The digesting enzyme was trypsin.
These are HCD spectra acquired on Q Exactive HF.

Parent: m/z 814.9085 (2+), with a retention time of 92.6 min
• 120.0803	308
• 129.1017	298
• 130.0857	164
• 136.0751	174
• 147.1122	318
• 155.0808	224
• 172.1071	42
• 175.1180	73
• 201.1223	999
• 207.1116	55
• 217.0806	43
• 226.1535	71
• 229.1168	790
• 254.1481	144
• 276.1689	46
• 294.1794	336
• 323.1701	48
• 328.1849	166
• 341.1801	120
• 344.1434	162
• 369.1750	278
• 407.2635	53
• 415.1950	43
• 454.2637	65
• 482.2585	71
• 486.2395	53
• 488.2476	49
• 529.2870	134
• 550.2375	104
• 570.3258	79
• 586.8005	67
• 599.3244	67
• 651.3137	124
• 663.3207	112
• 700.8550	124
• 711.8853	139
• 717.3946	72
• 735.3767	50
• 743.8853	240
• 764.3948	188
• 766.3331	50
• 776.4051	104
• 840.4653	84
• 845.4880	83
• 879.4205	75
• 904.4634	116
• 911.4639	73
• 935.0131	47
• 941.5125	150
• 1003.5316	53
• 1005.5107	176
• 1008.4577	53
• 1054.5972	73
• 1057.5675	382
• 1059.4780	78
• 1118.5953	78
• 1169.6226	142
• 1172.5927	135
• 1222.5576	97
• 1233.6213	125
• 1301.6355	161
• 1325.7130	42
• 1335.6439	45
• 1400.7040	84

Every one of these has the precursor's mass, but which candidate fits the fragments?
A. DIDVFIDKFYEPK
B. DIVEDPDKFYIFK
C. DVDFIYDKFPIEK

B.

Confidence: secure
Peaks accounted for: Imm-F = 120.0803, y1-18 = 129.1017, y1-17 = 130.0857, Imm-Y = 136.0751, y1 = 147.1122, a2 = 201.1223, b2 = 229.1168, y2-18 = 276.1689, y2 = 294.1794, b3 = 328.1849, PDK internal = 341.1801, VED internal = 344.1434, y3 = 407.2635, PDKF internal = 488.2476, y8^2 = 529.2870, y4 = 570.3258, y9^2 = 586.8005, PDKFY internal = 651.3137, y11^2 = 700.8550, y5 = 717.3946, PDKFYI internal = 764.3948, y6 = 845.4880, y8 = 1057.5675, y9 = 1172.5927, b10 = 1222.5576, y10 = 1301.6355, b11 = 1335.6439, y11 = 1400.7040